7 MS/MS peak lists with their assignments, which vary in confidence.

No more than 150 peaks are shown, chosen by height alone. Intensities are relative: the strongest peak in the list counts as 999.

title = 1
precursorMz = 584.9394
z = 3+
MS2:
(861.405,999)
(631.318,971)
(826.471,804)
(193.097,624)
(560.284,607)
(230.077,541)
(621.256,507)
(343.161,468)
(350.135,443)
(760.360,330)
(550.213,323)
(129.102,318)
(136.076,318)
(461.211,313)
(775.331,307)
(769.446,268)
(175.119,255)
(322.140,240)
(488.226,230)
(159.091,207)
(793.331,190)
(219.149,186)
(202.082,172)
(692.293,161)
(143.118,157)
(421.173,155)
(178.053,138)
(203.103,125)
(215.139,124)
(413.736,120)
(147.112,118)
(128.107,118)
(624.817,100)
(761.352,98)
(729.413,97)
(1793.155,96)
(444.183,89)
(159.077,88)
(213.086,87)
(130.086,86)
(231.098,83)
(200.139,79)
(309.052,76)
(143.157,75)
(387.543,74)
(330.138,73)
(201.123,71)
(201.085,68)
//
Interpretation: [Carbamidomethyl]-YEAEAATVTEAVNGDR (weak) or YE[Carbamidomethyl]AEAATVTEAVNGDR (very weak)
Positional isomers that this scan does not fully resolve.
Peak labels under the best match:
mz,ion
175.119,y1
461.211,y4
560.284,y5
631.318,y6
760.360,y7
861.405,y8
350.135,b2
421.173,b3
550.213,b4
621.256,b5
692.293,b6
793.331,b7
330.138,y3-NH3
444.183,y4-NH3
775.331,b7-H2O
193.097,a1
322.140,a2
201.123,internal-TV
203.103,internal-TE-CO
213.086,internal-TE-H2O
231.098,internal-TE
343.161,internal-AEAA
136.076,imm(Y)

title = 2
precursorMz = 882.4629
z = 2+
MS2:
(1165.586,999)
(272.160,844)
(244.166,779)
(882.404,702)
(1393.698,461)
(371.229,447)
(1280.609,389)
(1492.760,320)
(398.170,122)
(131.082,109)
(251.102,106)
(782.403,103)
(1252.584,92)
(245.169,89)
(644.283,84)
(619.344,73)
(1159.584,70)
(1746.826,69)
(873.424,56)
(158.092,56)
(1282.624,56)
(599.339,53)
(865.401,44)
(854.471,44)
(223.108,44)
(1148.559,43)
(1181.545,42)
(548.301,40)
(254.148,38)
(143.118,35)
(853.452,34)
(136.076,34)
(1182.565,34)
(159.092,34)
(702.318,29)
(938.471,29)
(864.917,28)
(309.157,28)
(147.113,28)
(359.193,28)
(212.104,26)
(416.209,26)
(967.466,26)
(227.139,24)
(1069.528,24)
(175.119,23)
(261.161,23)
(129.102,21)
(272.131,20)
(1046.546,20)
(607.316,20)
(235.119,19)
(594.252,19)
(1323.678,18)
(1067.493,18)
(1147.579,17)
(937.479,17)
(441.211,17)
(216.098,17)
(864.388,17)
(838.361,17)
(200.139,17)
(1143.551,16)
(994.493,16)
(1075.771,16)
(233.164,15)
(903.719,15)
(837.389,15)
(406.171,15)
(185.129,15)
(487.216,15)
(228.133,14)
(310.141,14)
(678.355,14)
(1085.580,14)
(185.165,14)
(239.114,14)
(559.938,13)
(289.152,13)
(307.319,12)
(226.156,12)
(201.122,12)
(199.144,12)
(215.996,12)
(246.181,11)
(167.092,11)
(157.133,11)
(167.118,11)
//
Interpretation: [Carbamidomethyl]-TLVLDPTNAYASQSVK (moderate)
Peak labels:
mz,ion
147.113,y1
246.181,y2
548.301,y5
619.344,y6
782.403,y7
853.452,y8
1165.586,y11
1280.609,y12
1393.698,y13
1492.760,y14
272.160,b2
371.229,b3
599.339,b5
129.102,y1-H2O
1147.579,y11-H2O
1148.559,y11-NH3
254.148,b2-H2O
131.082,a1
244.166,a2
216.098,internal-TN
136.076,imm(Y)
245.169,a2 iso1

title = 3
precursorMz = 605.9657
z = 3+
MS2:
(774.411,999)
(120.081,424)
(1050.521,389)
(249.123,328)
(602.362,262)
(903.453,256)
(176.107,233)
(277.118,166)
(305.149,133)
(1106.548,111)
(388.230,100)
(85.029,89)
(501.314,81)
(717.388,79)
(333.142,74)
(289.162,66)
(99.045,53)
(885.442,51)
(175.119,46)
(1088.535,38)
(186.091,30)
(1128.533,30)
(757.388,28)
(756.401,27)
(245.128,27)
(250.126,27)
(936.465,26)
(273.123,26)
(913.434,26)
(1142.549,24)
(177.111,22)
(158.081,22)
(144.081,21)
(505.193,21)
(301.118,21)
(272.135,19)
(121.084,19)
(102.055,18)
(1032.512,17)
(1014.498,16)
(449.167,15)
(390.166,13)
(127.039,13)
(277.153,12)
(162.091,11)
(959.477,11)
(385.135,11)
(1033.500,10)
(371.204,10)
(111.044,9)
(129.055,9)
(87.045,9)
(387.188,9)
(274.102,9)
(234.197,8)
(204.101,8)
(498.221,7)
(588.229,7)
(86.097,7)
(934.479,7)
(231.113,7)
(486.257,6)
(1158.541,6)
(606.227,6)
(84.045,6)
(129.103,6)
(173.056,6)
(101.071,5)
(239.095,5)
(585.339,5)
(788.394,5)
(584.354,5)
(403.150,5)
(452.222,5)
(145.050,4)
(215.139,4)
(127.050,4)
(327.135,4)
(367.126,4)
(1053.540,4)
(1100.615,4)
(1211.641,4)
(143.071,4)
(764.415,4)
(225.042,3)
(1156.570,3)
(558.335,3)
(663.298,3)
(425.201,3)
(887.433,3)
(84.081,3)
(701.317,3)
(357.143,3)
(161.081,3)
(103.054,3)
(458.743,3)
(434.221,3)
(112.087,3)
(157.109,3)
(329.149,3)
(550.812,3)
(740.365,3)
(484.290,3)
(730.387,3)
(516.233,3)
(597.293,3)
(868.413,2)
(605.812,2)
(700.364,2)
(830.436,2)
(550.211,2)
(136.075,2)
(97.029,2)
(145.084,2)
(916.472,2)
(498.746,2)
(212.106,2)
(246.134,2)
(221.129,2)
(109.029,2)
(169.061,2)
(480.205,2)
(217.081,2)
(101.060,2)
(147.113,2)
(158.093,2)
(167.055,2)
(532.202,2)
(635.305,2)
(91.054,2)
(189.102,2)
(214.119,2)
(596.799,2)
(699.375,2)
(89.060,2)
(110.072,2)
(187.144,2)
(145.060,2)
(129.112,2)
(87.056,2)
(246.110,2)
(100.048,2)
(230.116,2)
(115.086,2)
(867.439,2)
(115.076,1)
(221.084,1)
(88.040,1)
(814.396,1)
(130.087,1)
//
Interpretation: unknown

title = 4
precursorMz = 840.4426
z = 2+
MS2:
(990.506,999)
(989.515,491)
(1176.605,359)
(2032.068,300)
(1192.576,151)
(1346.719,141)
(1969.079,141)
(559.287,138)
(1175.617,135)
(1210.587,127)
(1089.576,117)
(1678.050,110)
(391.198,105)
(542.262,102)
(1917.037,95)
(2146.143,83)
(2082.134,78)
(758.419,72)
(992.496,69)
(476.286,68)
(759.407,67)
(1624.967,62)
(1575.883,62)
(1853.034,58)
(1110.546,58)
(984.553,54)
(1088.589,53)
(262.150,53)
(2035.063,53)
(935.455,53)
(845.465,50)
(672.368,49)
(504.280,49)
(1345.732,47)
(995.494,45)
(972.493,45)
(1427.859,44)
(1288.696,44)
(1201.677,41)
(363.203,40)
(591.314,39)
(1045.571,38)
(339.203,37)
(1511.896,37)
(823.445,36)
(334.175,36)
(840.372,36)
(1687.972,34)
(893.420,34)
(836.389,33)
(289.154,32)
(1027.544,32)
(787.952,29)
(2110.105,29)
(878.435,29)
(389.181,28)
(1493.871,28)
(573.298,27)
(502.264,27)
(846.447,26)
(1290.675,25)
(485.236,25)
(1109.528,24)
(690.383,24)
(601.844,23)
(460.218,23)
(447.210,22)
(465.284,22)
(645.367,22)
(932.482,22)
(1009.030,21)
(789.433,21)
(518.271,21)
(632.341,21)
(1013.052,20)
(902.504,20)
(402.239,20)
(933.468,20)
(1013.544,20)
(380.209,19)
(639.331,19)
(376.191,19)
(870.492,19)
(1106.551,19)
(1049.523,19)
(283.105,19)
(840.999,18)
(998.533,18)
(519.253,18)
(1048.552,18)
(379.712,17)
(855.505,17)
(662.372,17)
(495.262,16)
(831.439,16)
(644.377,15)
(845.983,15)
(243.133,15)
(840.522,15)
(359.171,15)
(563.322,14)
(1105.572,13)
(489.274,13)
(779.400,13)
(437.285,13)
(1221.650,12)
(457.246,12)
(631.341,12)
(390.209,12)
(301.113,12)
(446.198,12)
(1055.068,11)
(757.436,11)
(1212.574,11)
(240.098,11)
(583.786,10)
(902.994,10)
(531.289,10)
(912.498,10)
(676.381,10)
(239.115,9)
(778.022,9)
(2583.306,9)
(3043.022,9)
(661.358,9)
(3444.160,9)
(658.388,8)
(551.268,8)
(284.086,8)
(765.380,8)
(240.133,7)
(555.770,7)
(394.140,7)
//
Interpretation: GYIGLSVPNFIQ[Deamidated]TNR (moderate) or GYIGLSVPNFIQTN[Deamidated]R (very weak)
Positional isomers that this scan does not fully resolve.
Peak labels under the best match:
mz,ion
390.209,y3
519.253,y4
632.341,y5
779.400,y6
990.506,y8
1089.576,y9
1176.605,y10
1346.719,y12
334.175,b3
391.198,b4
504.280,b5
591.314,b6
690.383,b7
1048.552,b10
1290.675,b12
972.493,y8-H2O
573.298,b6-H2O
672.368,b7-H2O
363.203,a4
476.286,a5
563.322,a6
831.439,parent-H2O(2+)
359.171,internal-PNF

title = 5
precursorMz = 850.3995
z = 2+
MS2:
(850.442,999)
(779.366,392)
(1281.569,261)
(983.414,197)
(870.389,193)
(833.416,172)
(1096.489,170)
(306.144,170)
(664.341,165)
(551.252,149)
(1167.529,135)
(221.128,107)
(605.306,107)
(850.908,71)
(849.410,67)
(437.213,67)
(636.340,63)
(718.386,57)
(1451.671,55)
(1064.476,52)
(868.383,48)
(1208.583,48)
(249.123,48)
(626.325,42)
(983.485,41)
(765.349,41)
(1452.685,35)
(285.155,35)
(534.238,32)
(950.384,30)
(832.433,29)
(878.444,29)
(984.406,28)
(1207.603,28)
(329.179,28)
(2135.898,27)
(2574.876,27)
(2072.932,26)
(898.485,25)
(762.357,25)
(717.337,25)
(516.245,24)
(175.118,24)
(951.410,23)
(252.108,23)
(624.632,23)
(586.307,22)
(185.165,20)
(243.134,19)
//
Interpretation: TFGINALDETS[Formyl]GYQR (moderate) or TFGINALDET[Formyl]SGYQR (very weak)
Positional isomers that this scan does not fully resolve.
Peak labels under the best match:
mz,ion
175.118,y1
868.383,y7
983.414,y8
1096.489,y9
1167.529,y10
1281.569,y11
1451.671,y13
249.123,b2
306.144,b3
717.337,y13-H2O(2+)
516.245,b5-NH3
221.128,a2
285.155,internal-GIN
1452.685,y13 iso1

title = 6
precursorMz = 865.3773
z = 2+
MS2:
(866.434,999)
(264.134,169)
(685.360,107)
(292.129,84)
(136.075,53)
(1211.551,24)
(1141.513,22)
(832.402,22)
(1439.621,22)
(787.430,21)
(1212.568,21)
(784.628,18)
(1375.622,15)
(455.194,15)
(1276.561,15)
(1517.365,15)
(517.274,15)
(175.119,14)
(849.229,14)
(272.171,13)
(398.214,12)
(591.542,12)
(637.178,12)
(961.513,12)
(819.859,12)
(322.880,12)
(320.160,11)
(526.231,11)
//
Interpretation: [Carbamidomethyl]-AYYANEEM[Oxidation]PAGLGDR (moderate)
Peak labels:
mz,ion
175.119,y1
517.274,y5
685.360,y7
832.402,y8
292.129,b2
455.194,b3
526.231,b4
264.134,a2
136.075,imm(Y)

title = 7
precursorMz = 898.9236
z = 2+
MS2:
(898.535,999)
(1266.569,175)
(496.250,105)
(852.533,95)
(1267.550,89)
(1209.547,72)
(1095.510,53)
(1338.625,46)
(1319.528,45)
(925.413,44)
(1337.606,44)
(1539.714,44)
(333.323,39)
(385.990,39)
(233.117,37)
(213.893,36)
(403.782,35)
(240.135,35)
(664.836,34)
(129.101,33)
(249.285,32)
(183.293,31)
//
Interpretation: GSITTAGNGLEQD[Carbamidomethyl]GTYR (very weak) or GSITTAGNGLE[Carbamidomethyl]QDGTYR (very weak)
Positional isomers that this scan does not fully resolve.
Peak labels under the best match:
mz,ion
496.250,y4
925.413,y7
1095.510,y9
1209.547,y10
1266.569,y11
1337.606,y12
1539.714,y14
240.135,b3-H2O

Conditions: Source organism: Flavobacterium johnsoniae. Digested with trypsin. The experiment used Q Exactive Plus as its mass spectrometer. These are deconvoluted peaks, so an ion of higher charge, the precursor included, can appear at its 1+ m/z.